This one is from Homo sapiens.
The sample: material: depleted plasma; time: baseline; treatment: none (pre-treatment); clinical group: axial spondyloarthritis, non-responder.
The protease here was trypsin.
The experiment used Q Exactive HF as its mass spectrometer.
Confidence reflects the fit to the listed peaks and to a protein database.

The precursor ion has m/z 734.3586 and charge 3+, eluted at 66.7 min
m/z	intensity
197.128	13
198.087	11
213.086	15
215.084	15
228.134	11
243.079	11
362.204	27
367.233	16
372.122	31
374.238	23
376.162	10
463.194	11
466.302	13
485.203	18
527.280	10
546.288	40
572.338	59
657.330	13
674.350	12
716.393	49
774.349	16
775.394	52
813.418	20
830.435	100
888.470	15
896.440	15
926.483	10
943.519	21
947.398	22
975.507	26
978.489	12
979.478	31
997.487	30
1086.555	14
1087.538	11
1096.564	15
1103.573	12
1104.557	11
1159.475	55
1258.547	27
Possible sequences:
1) C(+39.99)VEISC(+57.02)KSPDVINGSPISQK, 75%
2) anything else, 25%
Neutral mass: 2200.054 Da
Assigned peaks:
197.128	13	?
198.087	11	?
213.086	15	internal PD
215.084	15	a2
228.134	11	internal IN
243.079	11	b2
362.204	27	y3
367.233	16	?
372.122	31	b3
374.238	23	?
376.162	10	internal SC(+57.02)K
463.194	11	internal SC(+57.02)KS
466.302	13	?
485.203	18	b4
527.280	10	?
546.288	40	?
572.338	59	y5
657.330	13	?
674.350	12	?
716.393	49	y7
774.349	16	?
775.394	52	?
813.418	20	?
830.435	100	y8
888.470	15	?
896.440	15	?
926.483	10	?
943.519	21	y9
947.398	22	b8
975.507	26	?
978.489	12	?
979.478	31	?
997.487	30	?
1086.555	14	?
1087.538	11	?
1096.564	15	?
1103.573	12	?
1104.557	11	?
1159.475	55	b10
1258.547	27	b11